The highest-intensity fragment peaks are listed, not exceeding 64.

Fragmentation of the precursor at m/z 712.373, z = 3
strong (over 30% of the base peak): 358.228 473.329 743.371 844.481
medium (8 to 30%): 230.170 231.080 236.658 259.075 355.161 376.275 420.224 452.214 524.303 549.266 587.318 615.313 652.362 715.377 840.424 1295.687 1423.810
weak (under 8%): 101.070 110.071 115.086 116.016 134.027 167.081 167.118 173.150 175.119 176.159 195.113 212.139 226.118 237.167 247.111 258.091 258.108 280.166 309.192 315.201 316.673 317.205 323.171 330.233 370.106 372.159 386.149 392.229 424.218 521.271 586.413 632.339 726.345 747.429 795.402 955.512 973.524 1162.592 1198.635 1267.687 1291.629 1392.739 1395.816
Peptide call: unidentified

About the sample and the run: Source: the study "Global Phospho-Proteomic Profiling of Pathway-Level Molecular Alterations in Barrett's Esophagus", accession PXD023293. Sample from Homo sapiens. Conditions of this sample: material: esophageal biopsy; multiplexed: Barrett's esophagus, paired adjacent normal and non-Barrett's control biopsies. Peptides were generated by digestion with trypsin. What were the spectra measured on? Q Exactive HF-X. Note that fragments of known charge are reported as if singly charged.